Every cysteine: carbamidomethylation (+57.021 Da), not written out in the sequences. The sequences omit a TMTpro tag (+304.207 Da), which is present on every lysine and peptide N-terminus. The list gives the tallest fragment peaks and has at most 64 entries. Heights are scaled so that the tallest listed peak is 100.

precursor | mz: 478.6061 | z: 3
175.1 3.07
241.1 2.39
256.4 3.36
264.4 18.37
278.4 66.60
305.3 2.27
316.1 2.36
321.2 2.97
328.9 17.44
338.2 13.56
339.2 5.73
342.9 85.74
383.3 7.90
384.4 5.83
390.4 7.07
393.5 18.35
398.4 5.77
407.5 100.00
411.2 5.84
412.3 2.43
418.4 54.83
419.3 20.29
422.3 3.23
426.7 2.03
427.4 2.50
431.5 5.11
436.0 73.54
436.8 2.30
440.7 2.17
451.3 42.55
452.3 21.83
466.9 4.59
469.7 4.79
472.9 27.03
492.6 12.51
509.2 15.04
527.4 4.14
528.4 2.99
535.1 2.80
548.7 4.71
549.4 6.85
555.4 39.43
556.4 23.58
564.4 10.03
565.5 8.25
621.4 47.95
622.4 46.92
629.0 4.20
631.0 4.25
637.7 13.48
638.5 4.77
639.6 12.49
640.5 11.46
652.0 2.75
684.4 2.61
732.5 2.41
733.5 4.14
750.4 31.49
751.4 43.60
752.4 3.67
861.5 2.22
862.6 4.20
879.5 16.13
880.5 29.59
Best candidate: LHEEGIIYR, probability 99%
Modified residues: only the fixed ones; Monoisotopic mass: 1432.7999 Da; Error: -2.4 ppm; Share of listed intensity explained: 64%; Backbone bonds with an ion: 8 of 8; Taxon: Homo sapiens; Measured neutral mass: 1432.796 Da; Residues the ladder does not order: none
What each peak is: 175.1 = y1 | 338.2 = y2 | 451.3 = y3 | 564.4 = y4 | 621.4 = y5 | 750.4 = y6 | 879.5 = y7 | 509.2 = y8²⁺ | 418.4 = b1 | 555.4 = b2 | 278.4 = b2²⁺ | 684.4 = b3 | 342.9 = b3²⁺ | 407.5 = b4²⁺ | 436.0 = b5²⁺ | 492.6 = b6²⁺ | 321.2 = y2-NH3 | 733.5 = y6-NH3 | 861.5 = y7-H2O | 390.4 = a1 | 527.4 = a2 | 472.9 = prec-H2O³⁺ | 419.3 = b1 isotope

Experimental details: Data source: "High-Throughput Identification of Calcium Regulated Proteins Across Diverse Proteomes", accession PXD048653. Source organism: Homo sapiens. Proteome integral solubility alteration (PISA) thermal stability assays were used to find proteins whose thermostability changes with calcium, across human cell lysate, yeast lysate and mouse mitochondria. In these runs, HEK293T lysates treated with EGTA, calcium, magnesium or calcium plus magnesium were heated over a 42-62 °C gradient, and the soluble fractions were TMTpro-multiplexed and fractionated. Sample details: strain: HEK293T; material: cell lysate, soluble fraction after heating; treatment: thermal gradient 42-62 °C (PISA); fraction: 2. Protease: trypsin. MS2 spectra: CID, acquired on Orbitrap Eclipse. Fragment tolerance: 0.5 m/z.